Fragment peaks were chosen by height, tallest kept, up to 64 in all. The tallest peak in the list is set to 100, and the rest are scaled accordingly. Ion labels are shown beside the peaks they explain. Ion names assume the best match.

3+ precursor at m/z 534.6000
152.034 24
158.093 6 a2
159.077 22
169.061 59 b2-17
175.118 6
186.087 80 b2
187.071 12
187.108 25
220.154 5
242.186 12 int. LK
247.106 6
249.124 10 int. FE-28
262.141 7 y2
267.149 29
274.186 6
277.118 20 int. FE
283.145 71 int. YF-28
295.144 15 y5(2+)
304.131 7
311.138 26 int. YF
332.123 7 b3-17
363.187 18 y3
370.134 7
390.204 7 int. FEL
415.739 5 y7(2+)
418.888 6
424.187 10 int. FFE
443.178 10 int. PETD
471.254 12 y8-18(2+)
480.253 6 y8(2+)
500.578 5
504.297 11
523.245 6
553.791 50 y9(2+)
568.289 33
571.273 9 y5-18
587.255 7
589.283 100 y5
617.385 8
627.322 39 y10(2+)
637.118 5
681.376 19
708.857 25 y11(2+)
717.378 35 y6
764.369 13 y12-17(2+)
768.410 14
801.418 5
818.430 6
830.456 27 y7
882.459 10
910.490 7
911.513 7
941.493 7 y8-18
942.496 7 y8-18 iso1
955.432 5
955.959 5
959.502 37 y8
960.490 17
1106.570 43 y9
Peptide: GQYFFELKPETDK
Estimated probability: 0.99
PTMs: none
Formula: C75H108N16O23
Calculated mass: 1600.7773 Da
Mass error: +0.5 ppm
Backbone bonds with an ion: 9 of 12
Protein: Peptidase metallopeptidase domain-containing protein (RvY_16361-1, A0A1D1VY69)
Location: 370-382
Organism: Ramazzottius varieornatus
Precursor neutral mass: 1600.778 Da
Stretches of unproven order: G1-Q2, P9-E10, D12-K13

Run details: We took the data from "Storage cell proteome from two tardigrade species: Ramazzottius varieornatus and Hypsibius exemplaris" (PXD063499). Species listed for the study: Ramazzottius varieornatus and Hypsibius exemplaris. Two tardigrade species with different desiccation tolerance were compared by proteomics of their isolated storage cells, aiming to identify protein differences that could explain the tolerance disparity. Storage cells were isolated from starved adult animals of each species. Sample conditions: material: storage cells; treatment: starved 48 h. The proteins underwent trypsin digestion. Instrument and fragmentation method: Orbitrap Exploris 480, HCD.